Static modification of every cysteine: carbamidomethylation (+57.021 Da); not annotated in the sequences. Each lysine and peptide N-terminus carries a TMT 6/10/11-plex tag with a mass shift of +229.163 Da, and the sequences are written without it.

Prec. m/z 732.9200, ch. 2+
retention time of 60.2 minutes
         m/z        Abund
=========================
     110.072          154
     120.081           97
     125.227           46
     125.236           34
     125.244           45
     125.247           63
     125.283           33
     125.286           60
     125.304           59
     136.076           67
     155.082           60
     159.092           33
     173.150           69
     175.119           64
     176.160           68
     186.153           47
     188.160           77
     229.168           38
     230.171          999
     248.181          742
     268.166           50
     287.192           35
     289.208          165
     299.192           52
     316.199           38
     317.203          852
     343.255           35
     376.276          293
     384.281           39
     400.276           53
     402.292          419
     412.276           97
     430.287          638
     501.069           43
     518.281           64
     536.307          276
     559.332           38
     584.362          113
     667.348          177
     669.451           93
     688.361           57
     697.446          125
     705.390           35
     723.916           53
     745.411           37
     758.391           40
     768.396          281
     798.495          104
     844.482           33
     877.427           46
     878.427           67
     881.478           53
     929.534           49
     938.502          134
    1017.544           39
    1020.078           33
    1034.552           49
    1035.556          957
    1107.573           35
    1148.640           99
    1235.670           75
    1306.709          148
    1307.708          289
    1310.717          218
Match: SLPGLTMCK [99%]
Mods: only the fixed ones
Calculated mass: 1463.8246 Da
Error: +0.6 ppm
Intensity explained: 65%
Backbone bonds with an ion: 8 of 8
Protein match: ferroxidase (CP, A0A8C5A532)
Taxon: Gadus morhua
Neutral mass: 1463.825 Da
Order not shown by the fragments: none
Peak identities:
- PG internal, 155.082
- cleaved tag, 230.171
- LPG internal, 268.166
- a1, 289.208
- b1, 317.203
- y1, 376.276
- a2, 402.292
- b2-H2O, 412.276
- b2, 430.287
- y7++, 518.281
- y2, 536.307
- b4, 584.362
- y3, 667.348
- a5, 669.451
- b5, 697.446
- precursor-H2O++, 723.916
- y4, 768.396
- b6, 798.495
- y5, 881.478
- b7, 929.534
- y6, 938.502
- y7-H2O, 1017.544
- y7, 1035.556
- y8, 1148.640

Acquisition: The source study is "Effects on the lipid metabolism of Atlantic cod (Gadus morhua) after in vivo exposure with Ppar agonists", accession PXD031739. Sampled organism(s): Gadus morhua. Juvenile male Atlantic cod were injected with the Ppar agonists WY-14,643 or GW501516 at low and high dose, or with solvent control. Liver proteomics with TMT 10-plex labelling was used to study effects on lipid metabolism. Experimental condition: material: liver. Cleavage enzyme: trypsin. Acquired on Q Exactive with HCD.